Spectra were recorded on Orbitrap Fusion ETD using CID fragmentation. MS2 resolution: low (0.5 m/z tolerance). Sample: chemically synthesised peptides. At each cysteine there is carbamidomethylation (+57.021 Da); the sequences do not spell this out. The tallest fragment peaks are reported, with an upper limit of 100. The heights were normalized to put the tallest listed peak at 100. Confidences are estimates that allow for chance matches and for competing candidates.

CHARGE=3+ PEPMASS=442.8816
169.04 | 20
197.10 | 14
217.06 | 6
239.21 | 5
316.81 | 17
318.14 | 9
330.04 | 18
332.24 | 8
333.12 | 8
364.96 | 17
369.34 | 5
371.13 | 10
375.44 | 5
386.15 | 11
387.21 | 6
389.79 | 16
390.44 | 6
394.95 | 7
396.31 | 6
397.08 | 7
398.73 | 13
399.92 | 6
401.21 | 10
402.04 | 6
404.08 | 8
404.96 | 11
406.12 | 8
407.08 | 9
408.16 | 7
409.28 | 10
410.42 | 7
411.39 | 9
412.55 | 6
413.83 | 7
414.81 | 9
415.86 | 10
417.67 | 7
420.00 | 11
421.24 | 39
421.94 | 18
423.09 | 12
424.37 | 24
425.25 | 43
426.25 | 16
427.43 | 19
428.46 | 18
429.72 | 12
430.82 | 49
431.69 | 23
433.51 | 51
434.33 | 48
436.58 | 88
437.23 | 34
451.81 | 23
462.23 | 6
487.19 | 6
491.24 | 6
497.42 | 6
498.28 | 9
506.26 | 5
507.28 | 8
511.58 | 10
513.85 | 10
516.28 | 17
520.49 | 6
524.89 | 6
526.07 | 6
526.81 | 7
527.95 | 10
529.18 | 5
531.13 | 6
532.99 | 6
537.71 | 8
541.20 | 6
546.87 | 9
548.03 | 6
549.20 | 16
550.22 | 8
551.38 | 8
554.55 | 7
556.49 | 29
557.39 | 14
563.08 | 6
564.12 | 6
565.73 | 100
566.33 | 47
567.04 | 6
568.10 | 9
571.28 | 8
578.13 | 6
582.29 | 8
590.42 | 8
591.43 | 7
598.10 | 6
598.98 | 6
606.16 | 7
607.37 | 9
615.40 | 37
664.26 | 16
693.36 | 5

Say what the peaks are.
462.23 -> y4 | 549.20 -> y5 | 664.26 -> y6 | 401.21 -> y7^2 | 451.81 -> y8^2 | 516.28 -> y9^2 | 565.73 -> y10^2 | 615.40 -> y11^2 | 197.10 -> b2 | 425.25 -> b4 | 332.24 -> b6^2 | 389.79 -> b7^2 | 433.51 -> b8^2 | 169.04 -> a2 | 437.23 -> parent-H2O^3 | 426.25 -> b4 iso1

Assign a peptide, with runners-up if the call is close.
PVVETHDSEASR, probability 0.99

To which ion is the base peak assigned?
Peak m/z 565.73 -> y10^2: the last 10 residues (VETHDSEASR), charge 2+.